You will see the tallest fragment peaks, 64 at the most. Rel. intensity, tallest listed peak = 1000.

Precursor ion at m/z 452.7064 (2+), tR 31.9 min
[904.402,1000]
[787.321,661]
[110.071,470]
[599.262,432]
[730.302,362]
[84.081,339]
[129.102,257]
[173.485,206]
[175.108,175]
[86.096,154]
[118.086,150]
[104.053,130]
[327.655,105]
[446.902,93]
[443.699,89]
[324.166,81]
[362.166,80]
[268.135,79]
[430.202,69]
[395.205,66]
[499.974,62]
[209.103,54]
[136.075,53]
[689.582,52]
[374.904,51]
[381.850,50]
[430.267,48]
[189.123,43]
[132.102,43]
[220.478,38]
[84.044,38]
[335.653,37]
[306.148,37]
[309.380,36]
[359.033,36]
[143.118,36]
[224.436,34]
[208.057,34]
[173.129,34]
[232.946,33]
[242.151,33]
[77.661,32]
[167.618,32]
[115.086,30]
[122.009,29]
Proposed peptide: SVHAGM[+15.9949]MGV
Assignment confidence: almost certain, 99%
Could also be: n/a
Modifications: oxidation on M6 | Precursor error: +4.4 ppm | Bond coverage: 5 of 8 | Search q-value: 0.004 | Protein: Transcription factor COE1 (EBF1, Q9UH73) | Position in protein: 428-436 | Species: Homo sapiens | Stretches of unproven order: S1-H3, G5-M6
Peak labels: {"immonium M": 104.053, "immonium H": 110.071, "y1+": 118.086, "y2+": 175.108, "int HA": 209.103, "y3+": 306.148, "b3+": 324.166, "b4+": 395.205, "p-H2O++": 443.699, "b6+": 599.262, "b7+": 730.302, "b8+": 787.321, "p+": 904.402}

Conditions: Sample from Homo sapiens. The sample: run type: fraction series; strain: SK-N-MC expressing HLA-A*02:01; material: cells; health: Ewing sarcoma; treatment: untreated; extract: HLA class I peptides (bb7.2 immunoprecipitation); fraction: 7. Undigested sample; no protease applied. Which instrument? Orbitrap Fusion.